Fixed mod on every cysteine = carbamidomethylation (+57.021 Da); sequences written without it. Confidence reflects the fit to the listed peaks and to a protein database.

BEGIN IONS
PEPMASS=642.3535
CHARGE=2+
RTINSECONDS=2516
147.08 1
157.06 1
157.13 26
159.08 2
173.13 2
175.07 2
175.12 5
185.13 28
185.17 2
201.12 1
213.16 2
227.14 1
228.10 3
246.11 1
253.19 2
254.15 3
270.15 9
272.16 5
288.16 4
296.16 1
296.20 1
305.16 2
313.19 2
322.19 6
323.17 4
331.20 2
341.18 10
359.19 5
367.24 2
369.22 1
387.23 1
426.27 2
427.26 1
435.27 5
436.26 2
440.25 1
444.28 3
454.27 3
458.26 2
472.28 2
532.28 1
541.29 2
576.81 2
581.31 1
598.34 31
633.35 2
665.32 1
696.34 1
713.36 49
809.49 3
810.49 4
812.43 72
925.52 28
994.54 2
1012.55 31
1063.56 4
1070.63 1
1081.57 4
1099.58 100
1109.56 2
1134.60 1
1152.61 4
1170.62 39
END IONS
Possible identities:
- IASSLVDYIFR (prob. 99%)
Mods: none | Formula: C60H94N14O17 | Calculated monoisotopic mass: 1282.6921 Da | Precursor mass error: +0.2 ppm | Backbone bonds with an ion: 10 of 10 | Protein: Vitamin B12-dependent ribonucleotide reductase (nrdJ, A0A0D8FYV7) | Position in protein: 810-820 | Organism: Ferrimicrobium acidiphilum | Neutral mass: 1282.692 Da
Annotation:
* 1099.58 = y9
* 812.43 = y6
* 713.36 = y5
* 1170.62 = y10
* 598.34 = y4
* 1012.55 = y8
* 925.52 = y7
* 185.13 = b2
* 157.13 = a2
* 341.18 = b4-H2O
* 270.15 = internal-SSL-H2O
* 322.19 = y2
* 359.19 = b4
* 272.16 = b3
* 175.12 = y1
* 435.27 = y3
* 1081.57 = y9-H2O
* 1152.61 = y10-H2O
* 288.16 = internal-SSL
* 444.28 = a5
* 454.27 = b5-H2O
* 254.15 = b3-H2O
* 228.10 = internal-ASS-H2O
* 633.35 = precursor-H2O(2+)
* 159.08 = internal-AS
* 576.81 = y10-H2O(2+)
* 472.28 = b5
* 213.16 = internal-LV
* 331.20 = a4
* 185.17 = internal-LV-CO
* 305.16 = y2-NH3
* 541.29 = y9-H2O(2+)
* 173.13 = internal-SL-CO
* 994.54 = y8-H2O
* 175.07 = internal-SS
* 387.23 = internal-SSLV
* 201.12 = internal-SL
* 157.06 = internal-SS-H2O
* 246.11 = internal-ASS
* 147.08 = internal-SS-CO
* 696.34 = y5-NH3
* 581.31 = y4-NH3

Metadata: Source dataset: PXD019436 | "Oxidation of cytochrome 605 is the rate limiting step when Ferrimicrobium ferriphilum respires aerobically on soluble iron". This one is from Ferrimicrobium acidiphilum DSM 19497. Conditions of this sample: strain: DSM 19497; material: cells. Digestion: trypsin. The instrument in this experiment was Orbitrap Fusion; ions were fragmented by HCD.